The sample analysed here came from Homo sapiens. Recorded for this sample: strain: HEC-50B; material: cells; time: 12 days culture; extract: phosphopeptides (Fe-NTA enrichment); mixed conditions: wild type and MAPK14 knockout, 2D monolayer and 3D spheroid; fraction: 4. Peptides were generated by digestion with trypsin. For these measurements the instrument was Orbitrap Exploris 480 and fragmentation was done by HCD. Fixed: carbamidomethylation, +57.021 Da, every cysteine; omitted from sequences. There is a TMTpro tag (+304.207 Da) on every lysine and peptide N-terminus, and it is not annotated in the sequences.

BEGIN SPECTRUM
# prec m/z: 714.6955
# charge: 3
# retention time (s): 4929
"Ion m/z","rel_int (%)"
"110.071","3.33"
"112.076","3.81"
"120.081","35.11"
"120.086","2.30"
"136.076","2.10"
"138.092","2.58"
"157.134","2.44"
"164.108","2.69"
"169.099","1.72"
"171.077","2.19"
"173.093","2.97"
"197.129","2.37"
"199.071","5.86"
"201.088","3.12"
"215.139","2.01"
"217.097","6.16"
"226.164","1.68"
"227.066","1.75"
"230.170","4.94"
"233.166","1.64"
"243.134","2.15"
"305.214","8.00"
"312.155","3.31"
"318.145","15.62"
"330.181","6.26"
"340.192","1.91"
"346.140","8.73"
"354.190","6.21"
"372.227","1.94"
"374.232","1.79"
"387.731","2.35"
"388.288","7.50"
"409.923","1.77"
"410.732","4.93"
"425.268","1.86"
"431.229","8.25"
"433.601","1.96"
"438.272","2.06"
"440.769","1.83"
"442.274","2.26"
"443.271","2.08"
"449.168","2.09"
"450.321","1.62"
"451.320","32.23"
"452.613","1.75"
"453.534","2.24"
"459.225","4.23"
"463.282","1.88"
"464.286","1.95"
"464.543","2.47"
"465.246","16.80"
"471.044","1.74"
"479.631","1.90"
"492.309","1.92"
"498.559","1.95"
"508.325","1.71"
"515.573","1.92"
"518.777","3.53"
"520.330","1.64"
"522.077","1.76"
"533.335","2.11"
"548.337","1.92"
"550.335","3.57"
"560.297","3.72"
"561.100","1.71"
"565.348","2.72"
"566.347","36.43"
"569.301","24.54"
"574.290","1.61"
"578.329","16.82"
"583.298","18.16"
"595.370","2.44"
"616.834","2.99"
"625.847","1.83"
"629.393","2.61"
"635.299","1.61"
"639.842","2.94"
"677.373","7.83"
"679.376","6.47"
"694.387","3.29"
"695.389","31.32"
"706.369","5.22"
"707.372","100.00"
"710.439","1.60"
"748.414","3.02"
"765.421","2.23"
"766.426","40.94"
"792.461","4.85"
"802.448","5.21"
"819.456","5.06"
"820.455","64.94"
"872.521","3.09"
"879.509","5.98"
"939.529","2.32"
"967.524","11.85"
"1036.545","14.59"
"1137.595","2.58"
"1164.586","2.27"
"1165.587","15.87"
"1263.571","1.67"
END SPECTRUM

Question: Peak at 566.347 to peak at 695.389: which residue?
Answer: Gap 129.042: glutamate (E), residue mass 129.043.

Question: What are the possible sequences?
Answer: CLELFS[Phospho]ELAEDK
How sure: secure, 99%

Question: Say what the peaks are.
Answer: {"120.081": "imm F", "173.093": "AE-CO internal", "201.088": "AE internal", "215.139": "LE-CO internal", "226.164": "y1^2+", "243.134": "LE internal", "305.214": "tag ion", "451.320": "y1", "465.246": "b1", "548.337": "y2-H2O", "550.335": "a2", "566.347": "y2", "578.329": "b2", "677.373": "y3-H2O", "679.376": "a3", "695.389": "y3", "707.372": "b3", "748.414": "y4-H2O", "766.426": "y4", "792.461": "a4", "802.448": "b4-H2O", "820.455": "b4", "879.509": "y5", "939.529": "a5", "967.524": "b5", "1036.545": "b6-H3PO4", "1165.587": "b7-H3PO4", "1263.571": "b7"}

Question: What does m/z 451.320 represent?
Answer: At m/z 451.320 the ion is y1, which denotes the last residue (K), charge 1+.

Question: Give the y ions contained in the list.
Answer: y1, y2, y3, y4 and y5.

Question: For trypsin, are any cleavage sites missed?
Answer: It has none.

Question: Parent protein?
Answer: Heat shock protein HSP 90-beta (HSP90AB1, P08238), residues 412 to 423.